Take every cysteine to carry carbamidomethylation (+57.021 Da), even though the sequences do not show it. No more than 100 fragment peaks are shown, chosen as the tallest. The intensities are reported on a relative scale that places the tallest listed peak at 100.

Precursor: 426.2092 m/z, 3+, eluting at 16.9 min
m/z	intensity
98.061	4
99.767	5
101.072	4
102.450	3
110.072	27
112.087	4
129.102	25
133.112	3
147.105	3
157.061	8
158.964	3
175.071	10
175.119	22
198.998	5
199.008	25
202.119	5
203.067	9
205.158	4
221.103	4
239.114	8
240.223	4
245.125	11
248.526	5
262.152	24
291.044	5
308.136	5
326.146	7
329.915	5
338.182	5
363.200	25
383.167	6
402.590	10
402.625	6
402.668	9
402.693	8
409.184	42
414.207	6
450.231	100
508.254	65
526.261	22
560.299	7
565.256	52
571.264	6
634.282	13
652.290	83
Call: STHTVVSDSTSR (0.99)
Mods: none
Precursor error: +0.2 ppm
Neutral mass: 1275.606 Da
Ions assigned:
110.072 Imm-H
112.087 Imm-R-NH3
175.071 internal-SD-CO
175.119 y1
203.067 internal-SD
221.103 internal-TH-H2O
239.114 internal-TH
245.125 y2-NH3
262.152 y2
308.136 b3-H2O
326.146 b3
338.182 internal-HTV
363.200 y3
409.184 b4-H2O
450.231 y4
508.254 b5-H2O
526.261 b5
565.256 y5
634.282 y6-H2O
652.290 y6

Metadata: This one is from Schistosoma mansoni. Recorded for this sample: material: esophageal fragment; time: adult, 45 days after mouse infection. The proteins were cleaved with trypsin.